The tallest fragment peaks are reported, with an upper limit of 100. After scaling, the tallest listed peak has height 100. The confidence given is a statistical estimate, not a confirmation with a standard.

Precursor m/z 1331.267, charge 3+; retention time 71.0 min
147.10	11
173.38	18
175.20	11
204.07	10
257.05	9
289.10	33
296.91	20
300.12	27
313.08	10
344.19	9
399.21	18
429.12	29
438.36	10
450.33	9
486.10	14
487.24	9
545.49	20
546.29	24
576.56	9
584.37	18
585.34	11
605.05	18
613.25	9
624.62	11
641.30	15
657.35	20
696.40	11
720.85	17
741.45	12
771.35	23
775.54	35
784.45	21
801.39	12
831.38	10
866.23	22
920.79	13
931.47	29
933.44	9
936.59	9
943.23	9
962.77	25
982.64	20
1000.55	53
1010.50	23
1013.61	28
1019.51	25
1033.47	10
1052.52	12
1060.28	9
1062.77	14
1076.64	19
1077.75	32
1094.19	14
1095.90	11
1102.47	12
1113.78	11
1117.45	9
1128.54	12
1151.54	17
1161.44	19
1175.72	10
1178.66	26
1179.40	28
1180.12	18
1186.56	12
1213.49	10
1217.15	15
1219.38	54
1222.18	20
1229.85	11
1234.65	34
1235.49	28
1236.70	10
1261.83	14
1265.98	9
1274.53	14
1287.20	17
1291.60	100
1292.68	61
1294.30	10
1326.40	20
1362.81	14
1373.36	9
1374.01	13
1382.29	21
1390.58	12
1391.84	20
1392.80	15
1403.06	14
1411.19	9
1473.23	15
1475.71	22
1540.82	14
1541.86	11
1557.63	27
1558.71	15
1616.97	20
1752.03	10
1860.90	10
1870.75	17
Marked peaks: 175.20 y1; 545.49 y4; 775.54 y6; 1076.64 y9; 1234.65 y11; 1291.60 y12; 1390.58 y13; 300.12 b3; 399.21 b4; 784.45 b8; 1000.55 b10; 1557.63 b16; 1870.75 b19; 1179.40 b24++; 657.35 y5-NH3; 1235.49 y11 iso1; 1292.68 y12 iso1; 1558.71 b16 iso1
Best candidate: AVEVKEGATDPDSGSNPTDDGSIDMLVGGTDDATEQEIR [strong, 90%]
Modifications: none | Elemental formula: C161H259N45O71S | Calculated mass: 3990.7760 Da | Share of listed intensity explained: 30% | Cleavages seen: 14 of 38 | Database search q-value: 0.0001 | Measured neutral mass: 3990.779 Da

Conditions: The sample material stems from Methylorubrum extorquens PA1. Sample conditions: strain: PA1; material: bacterial cells; setting: in planta (Arabidopsis thaliana phyllosphere). Protease used: trypsin. Data were collected with HCD fragmentation on Orbitrap Fusion. Fragment tolerance: 0.5 m/z.